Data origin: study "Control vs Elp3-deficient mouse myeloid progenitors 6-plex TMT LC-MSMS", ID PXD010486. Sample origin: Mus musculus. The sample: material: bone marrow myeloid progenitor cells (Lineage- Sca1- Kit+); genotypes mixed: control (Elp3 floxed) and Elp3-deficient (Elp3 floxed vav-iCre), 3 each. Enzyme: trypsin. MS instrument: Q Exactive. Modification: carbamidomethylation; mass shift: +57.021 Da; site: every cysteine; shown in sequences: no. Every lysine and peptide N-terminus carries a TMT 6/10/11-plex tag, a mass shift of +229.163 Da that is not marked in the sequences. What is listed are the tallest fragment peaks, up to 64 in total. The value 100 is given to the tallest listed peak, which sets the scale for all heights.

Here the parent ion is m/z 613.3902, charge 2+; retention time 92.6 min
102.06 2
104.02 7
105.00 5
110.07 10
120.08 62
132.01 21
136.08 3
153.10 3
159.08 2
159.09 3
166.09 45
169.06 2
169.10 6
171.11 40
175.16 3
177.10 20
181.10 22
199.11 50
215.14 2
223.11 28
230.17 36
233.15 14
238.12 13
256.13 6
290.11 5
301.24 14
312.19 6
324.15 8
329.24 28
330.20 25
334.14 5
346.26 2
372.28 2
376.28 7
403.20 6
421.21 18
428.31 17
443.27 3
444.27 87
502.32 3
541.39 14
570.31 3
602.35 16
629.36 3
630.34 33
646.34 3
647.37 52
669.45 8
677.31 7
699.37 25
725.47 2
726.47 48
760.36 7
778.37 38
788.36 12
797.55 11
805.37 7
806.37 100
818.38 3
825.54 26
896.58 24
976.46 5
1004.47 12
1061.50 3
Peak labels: 233.15 [y2], 330.20 [y3], 329.24 [b1], 428.31 [b2], 541.39 [b3], 669.45 [b5], 726.47 [b6], 825.54 [b7], 896.58 [b8], 215.14 [y2-H2O], 312.19 [y3-H2O], 301.24 [a1], 797.55 [a7], 230.17 [cleaved tag]
Match: VVLAGGVAPTL [99%]
Modified residues: only the fixed ones
Chemical formula: C54[13C]4H101N12[15N]O15
Monoisotopic mass: 1224.7645 Da
Matched intensity: 25%
Bonds covered: 8 of 10
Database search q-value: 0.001
Protein match: Fermitin family homolog 3 (Fermt3, Q8K1B8)
Location: 167-177
Cleavage: one end was not made by the enzyme
Order taken from the database: A4-G5, T10-L11